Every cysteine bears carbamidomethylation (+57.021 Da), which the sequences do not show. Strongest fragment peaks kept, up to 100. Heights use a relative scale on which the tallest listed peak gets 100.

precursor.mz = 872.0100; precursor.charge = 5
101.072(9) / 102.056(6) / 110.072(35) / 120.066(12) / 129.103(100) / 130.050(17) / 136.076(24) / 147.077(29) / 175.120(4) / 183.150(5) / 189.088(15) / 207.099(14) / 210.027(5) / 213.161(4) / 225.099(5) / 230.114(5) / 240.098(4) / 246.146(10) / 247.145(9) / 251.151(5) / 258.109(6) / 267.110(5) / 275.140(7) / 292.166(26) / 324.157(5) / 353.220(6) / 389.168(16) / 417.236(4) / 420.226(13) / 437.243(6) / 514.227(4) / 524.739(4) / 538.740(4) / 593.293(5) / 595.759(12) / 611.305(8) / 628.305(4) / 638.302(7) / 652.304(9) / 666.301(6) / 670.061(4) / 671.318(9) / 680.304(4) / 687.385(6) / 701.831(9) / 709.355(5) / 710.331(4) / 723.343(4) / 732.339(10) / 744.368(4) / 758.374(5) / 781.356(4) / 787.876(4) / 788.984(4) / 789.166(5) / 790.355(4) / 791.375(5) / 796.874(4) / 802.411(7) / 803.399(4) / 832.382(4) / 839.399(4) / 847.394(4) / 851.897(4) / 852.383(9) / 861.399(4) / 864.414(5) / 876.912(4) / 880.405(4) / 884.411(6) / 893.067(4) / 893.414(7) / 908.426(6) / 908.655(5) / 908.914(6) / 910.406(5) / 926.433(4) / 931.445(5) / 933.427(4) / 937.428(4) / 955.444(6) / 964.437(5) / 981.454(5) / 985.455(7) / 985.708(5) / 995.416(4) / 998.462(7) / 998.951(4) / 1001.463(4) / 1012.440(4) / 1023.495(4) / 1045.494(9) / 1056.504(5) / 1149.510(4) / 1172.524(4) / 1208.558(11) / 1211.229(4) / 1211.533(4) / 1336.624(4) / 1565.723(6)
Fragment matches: y(1) = 120.07; y(2) = 207.10; y(4) = 417.24; y(6) = 687.39; y(7) = 802.41; y(8) = 931.45; y(9) = 1045.49; y(10) = 1208.56; y(11) = 1336.62; y(13) = 1565.72; y(15)++ = 908.43; b(2) = 292.17; b(3) = 420.23; b(4)++ = 275.14; b(6) = 723.34; b(7) = 852.38; b(9)++ = 538.74; b(10)++ = 595.76; b(11)++ = 652.30; b(12)++ = 701.83; b(13)++ = 758.37; b(16)+++ = 628.31; b(17)+++ = 671.32; b(22)+++ = 847.39; b(23)+++ = 893.07; y(1)-H2O = 102.06; y(2)-H2O = 189.09; b(15)-H2O++ = 864.41; b(16)-NH3++ = 933.43; imm Q = 101.07; imm H = 110.07; imm Y = 136.08
Ranked matches:
1) YKQESSESHNIVITEHEVAQDDHLTQQYNEDRNPIST as its M+1 isotope (prob. 90%)
Formula: C183H280N54O70 | Theoretical neutral mass: 4354.0010 Da | From protein: Semenogelin-2 (SEMG2, Q02383) | Protein positions: 546-582 | Neutral mass: 4355.014 Da (M+1 peak) | Stretches of unproven order: Y1-K2, S8-H9, T14-H16, V18-D22, T25-Q26, R32-N33, P34-I35

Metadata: The biological source of the sample is Homo sapiens. Dissociation method: HCD.